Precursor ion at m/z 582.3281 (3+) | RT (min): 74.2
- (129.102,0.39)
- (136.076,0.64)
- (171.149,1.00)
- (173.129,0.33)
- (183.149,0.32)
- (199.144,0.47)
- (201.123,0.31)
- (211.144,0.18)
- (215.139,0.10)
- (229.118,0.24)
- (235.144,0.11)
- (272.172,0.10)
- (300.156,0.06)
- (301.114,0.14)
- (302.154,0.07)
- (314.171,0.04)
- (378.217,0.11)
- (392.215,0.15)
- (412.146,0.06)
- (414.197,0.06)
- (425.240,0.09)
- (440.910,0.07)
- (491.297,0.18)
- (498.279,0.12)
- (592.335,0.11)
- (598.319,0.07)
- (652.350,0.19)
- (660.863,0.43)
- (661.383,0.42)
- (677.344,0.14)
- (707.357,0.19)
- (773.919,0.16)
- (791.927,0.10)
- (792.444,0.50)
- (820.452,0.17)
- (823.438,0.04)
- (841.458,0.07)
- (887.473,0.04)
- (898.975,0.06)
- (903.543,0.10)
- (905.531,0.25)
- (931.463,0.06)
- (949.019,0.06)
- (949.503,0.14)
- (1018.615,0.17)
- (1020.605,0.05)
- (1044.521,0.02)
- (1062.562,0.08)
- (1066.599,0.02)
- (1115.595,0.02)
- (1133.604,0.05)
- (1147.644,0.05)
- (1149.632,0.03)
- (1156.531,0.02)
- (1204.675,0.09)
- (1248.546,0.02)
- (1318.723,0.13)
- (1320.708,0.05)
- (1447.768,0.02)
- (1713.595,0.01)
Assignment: VVVENGELIMGILCKK
P(correct): 99%
Modifications: none; Elemental formula: C77H137N19O22S2; Calculated monoisotopic mass: 1743.9627 Da; Precursor mass error: -0.1 ppm; Explained intensity: 41%; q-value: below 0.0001; Protein: DNA-directed RNA polymerase II subunit RPB1 (Polr2a, P08775); Taxon: Mus musculus; Order taken from the database: M10-I12, C14-K16
Peaks accounted for: a2 171.149, y7 792.444, b2 199.144, y1-H2O 129.102, y8 905.531, y4 491.297, y9 1018.615, y14(2+) 773.919, internal ENG 301.114, y12 1318.723, y3 378.217, y11 1204.675, internal IMG 302.154, b6 598.319, internal GEL 300.156, internal NGEL 414.197, y13 1447.768

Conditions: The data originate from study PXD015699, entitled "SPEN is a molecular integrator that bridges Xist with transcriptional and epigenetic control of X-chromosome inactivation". The sample material stems from Mus musculus. Digestion of the proteins employed trypsin. Spectra were acquired by HCD fragmentation; the instrument was Q Exactive HF-X.